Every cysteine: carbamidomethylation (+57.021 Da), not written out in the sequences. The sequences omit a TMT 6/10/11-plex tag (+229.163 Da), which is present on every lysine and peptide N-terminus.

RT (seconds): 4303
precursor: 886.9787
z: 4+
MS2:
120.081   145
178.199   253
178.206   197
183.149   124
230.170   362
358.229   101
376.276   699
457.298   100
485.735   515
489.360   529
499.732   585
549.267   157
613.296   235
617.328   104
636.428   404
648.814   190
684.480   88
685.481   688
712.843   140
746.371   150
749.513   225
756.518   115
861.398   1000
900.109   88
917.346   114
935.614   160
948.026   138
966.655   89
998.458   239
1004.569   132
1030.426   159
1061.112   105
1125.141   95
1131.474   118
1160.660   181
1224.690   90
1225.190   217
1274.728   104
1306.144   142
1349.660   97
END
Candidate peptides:
  QVCEDHVQAQILPFREDSLDSVLFLK	99%
Mods: only the fixed ones | Mass error: +1.6 ppm | Matched intensity: 69% | From protein: Cullin-4A (Cul4a, Q3TCH7) | Taxon: Mus musculus | Neutral mass: 3543.886 Da | Order not fixed by the main ion series: P13-D20, S21-V22
Matched peaks:
- imm(F), 120.081
- whole tag, 230.170
- b1, 358.229
- y1, 376.276
- b2, 457.298
- y2, 489.360
- b6++, 499.732
- b7++, 549.267
- b8++, 613.296
- b3, 617.328
- y3, 636.428
- b9++, 648.814
- b10++, 712.843
- b4, 746.371
- y4, 749.513
- b5, 861.398
- y6, 935.614
- y14++, 948.026
- b6, 998.458
- y15++, 1004.569
- y16++, 1061.112
- y17++, 1125.141
- y18++, 1160.660
- y19++, 1224.690
- y19++ isotope, 1225.190

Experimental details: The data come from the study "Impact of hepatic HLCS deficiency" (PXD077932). Source species: Mus musculus. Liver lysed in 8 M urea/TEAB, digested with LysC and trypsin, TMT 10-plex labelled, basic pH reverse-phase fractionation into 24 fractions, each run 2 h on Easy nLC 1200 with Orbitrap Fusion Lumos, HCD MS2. Sample conditions: run type: fraction series; material: liver; genotype: Hlcs floxed; time: 24 h fasted; tmt mix: eGFP-injected control and iCre-injected Hlcs liver knockout; fraction: 6. Protein cleavage by trypsin. MS2 spectra: HCD, acquired on Orbitrap Fusion Lumos.